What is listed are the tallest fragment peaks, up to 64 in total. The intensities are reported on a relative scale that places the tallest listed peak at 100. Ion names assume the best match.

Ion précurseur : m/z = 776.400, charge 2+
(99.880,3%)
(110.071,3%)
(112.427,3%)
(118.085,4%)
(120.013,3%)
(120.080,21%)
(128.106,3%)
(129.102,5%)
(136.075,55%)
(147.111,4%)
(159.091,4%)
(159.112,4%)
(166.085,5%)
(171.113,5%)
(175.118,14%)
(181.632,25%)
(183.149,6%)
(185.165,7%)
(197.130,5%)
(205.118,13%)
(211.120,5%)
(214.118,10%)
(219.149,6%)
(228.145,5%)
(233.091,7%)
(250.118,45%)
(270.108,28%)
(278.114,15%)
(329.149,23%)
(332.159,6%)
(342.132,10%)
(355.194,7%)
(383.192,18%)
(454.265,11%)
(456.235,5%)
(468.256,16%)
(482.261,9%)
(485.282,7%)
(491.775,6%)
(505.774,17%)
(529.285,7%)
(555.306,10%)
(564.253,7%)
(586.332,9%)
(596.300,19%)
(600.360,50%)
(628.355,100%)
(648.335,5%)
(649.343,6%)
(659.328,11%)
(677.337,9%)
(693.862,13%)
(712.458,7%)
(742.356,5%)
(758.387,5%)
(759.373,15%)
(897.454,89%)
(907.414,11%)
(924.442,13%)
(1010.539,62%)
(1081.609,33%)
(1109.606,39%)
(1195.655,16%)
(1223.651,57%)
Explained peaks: 628.355: b6, 897.454: b9, 1010.539: b10, 1223.651: b12, 136.075: Imm-Y, 600.360: a6, 250.118: int NY-CO, 1109.606: b11, 1081.609: a11, 270.108: int PGD, 329.149: y2, 120.080: Imm-F, 596.300: int PGDLVN, 383.192: int PGDL, 505.774: b10++, 1195.655: a12, 278.114: int NY, 693.862: b13++, 924.442: y8, 907.414: y8-NH3, 214.118: int VN, 555.306: b11++, 482.261: int PGDLV, 529.285: b5, 197.130: int VP, 166.085: y1, 211.120: b2-NH3, 228.145: b2
What it could be:
#1 ARFPGVPGDLVNYF (99%)
PTMs: none; Share of listed intensity explained: 75%; Cleavages seen: 8 of 13; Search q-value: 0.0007

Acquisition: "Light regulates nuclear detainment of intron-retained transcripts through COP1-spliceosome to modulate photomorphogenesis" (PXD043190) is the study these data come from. Biological source: Arabidopsis thaliana. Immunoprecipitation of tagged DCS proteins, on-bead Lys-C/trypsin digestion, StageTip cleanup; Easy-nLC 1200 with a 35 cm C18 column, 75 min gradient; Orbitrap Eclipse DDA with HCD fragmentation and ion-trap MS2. Recorded for this sample: genotype: DCS2 overexpression (YFP tag); treatment: immunoprecipitation bait DCS2 (YFP tag). Digestion: trypsin. Fragmentation used: HCD.